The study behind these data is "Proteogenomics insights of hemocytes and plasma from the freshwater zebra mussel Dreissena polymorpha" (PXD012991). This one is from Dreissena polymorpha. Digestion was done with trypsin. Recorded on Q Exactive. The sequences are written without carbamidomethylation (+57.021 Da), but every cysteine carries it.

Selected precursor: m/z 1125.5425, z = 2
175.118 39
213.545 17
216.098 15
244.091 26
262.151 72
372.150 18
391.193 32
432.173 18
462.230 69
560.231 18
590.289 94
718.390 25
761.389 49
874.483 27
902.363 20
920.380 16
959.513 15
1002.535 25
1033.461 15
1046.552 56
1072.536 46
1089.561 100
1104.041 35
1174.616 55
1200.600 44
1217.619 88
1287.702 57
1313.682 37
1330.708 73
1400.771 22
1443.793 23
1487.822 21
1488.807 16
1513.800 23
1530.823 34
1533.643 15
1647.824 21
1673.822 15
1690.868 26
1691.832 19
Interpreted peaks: y1 +R at 175.118, y2 +S at 262.151, y3 +E at 391.193, y4 +A at 462.230, y5 +Q at 590.289, y6 +K[Carbamyl] at 761.389, y8 +QL at 1002.535, y9 +S at 1089.561, y10 +Q at 1217.619, y11 +L at 1330.708, y12 +L at 1443.793, y13 +S at 1530.823, y14 +C at 1690.868, b4 at 432.173, b5 +Q at 560.231, b8 +CSL at 920.380, b9 +L at 1033.461, y9-NH3 at 1072.536, y10-NH3 at 1200.600, y11-NH3 at 1313.682, y13-NH3 at 1513.800, y14-NH3 at 1673.822, b8-H2O at 902.363, SQ internal at 216.098, QD internal at 244.091, QDQ internal at 372.150
Proposed peptides:
* TSQDQCSLLQSQLK[Carbamyl]QAESR (probable, 90%)
Modifications: carbamylation on K14 | Elemental formula: C89H152N30O36S | Mass error: -0.1 ppm | Backbone bonds with an ion: 14 of 18 | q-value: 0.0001 | Source protein: Uncharacterized protein (DPMN_088340, A0A9D4QX75) | Location: 817-835 | Order not shown by the fragments: T1-D4, Q12-L13